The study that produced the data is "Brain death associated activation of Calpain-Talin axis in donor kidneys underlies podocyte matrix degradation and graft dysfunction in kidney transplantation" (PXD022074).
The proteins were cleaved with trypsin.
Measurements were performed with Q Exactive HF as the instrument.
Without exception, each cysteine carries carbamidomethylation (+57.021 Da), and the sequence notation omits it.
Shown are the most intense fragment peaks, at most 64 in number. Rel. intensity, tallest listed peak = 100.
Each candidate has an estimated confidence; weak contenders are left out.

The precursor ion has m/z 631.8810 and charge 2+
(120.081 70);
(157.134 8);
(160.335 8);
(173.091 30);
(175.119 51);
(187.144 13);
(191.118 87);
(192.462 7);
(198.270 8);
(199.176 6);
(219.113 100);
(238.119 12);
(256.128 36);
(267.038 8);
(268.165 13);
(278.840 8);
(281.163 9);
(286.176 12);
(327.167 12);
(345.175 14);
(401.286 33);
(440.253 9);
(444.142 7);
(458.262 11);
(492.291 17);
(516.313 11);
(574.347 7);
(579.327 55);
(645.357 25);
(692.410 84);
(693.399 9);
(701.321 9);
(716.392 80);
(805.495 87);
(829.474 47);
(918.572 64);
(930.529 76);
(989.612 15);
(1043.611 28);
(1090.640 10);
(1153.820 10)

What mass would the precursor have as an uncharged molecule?
A neutral mass of 1261.747 Da follows from (m/z − 1.00728) × 2.

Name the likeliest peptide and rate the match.
ATTALLLSFLGR, 90%

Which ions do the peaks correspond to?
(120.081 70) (immonium F);
(157.134 8) (?);
(160.335 8) (?);
(173.091 30) (b2);
(175.119 51) (y1);
(187.144 13) (?);
(191.118 87) (?);
(192.462 7) (?);
(198.270 8) (?);
(199.176 6) (?);
(219.113 100) (?);
(238.119 12) (?);
(256.128 36) (b3-H2O);
(267.038 8) (?);
(268.165 13) (TAL-H2O internal);
(278.840 8) (?);
(281.163 9) (?);
(286.176 12) (TAL internal);
(327.167 12) (b4-H2O);
(345.175 14) (b4);
(401.286 33) (?);
(440.253 9) (b5-H2O);
(444.142 7) (?);
(458.262 11) (b5);
(492.291 17) (y4);
(516.313 11) (?);
(574.347 7) (?);
(579.327 55) (y5);
(645.357 25) (?);
(692.410 84) (y6);
(693.399 9) (?);
(701.321 9) (?);
(716.392 80) (?);
(805.495 87) (y7);
(829.474 47) (?);
(918.572 64) (y8);
(930.529 76) (?);
(989.612 15) (y9);
(1043.611 28) (?);
(1090.640 10) (?);
(1153.820 10) (?)